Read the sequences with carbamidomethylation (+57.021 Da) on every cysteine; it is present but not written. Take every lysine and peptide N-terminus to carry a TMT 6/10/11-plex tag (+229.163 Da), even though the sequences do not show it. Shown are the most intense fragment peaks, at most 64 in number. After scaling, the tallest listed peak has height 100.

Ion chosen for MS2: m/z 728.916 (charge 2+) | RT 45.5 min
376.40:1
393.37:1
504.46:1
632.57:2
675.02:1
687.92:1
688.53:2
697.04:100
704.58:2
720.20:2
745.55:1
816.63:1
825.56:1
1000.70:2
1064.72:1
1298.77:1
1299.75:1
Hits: {"YTM(+15.99)ALQQK": "good"}
Molecular formula: C59[13C]8H111N13[15N]2O18S
Theoretical neutral mass: 1455.8161 Da
Matched intensity: 8%
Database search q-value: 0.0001
Protein: Anaphase-promoting complex subunit 7 (ANAPC7, Q9UJX3)
Position in protein: 66-73
Precursor neutral mass: 1455.817 Da
Peak identities: 376.40 y1+, 393.37 b1+, 504.46 y2+, 632.57 y3+, 720.20 precursor-H2O++, 825.56 b5+

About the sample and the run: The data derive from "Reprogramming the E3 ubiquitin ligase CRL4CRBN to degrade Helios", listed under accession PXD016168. The sample derives from Homo sapiens. Sample conditions: run type: fraction series; strain: Jurkat; material: cells; health: T-cell acute lymphoblastic leukemia cell line; time: 4 hours; tmt channels: vehicle (DMSO) x3, ALV1 1 µM, ALV2 1 µM; fraction: 12. Digestion protease: trypsin. Measured on Orbitrap Fusion Lumos (CID). Fragment m/z values are accurate only to about 0.5.